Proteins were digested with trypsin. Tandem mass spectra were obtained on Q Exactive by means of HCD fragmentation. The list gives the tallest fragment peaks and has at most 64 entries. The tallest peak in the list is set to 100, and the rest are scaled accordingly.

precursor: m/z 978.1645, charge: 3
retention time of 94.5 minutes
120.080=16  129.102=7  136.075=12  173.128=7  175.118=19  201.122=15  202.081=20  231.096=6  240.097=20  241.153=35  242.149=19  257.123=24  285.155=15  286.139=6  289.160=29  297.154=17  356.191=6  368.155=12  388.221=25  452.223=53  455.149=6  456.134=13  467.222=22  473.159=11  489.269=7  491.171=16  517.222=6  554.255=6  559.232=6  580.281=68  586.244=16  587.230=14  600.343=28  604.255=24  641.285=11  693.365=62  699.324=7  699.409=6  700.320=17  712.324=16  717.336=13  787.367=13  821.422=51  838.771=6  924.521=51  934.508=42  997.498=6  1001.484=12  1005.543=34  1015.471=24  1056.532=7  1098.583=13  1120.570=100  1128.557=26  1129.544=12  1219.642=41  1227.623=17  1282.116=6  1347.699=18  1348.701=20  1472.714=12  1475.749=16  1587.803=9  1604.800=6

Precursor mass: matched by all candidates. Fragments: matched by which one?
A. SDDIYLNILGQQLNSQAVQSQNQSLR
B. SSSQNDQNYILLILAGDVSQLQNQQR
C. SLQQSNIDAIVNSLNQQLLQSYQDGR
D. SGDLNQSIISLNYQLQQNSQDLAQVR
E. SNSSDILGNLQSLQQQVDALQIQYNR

E, sequence SNSSDILGNLQSLQQQVDALQIQYNR.

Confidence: almost certain
Assignments: 175.118: y1; 289.160: y2; 452.223: y3; 580.281: y4; 693.365: y5; 821.422: y6; 934.508: y7; 1005.543: y8; 1120.570: y9; 1219.642: y10; 1347.699: y11; 1475.749: y12; 202.081: b2; 491.171: b5; 604.255: b6; 717.336: b7; 1001.484: b10; 1129.544: b11; 473.159: b5-H2O; 586.244: b6-H2O; 587.230: b6-NH3; 699.324: b7-H2O; 173.128: int(SL-CO); 201.122: int(SL); 242.149: int(LQ); 257.123: int(QQ); 285.155: int(LGN); 286.139: int(VDA); 356.191: int(NLQ); 136.075: Imm-Y; 1348.701: y11 iso1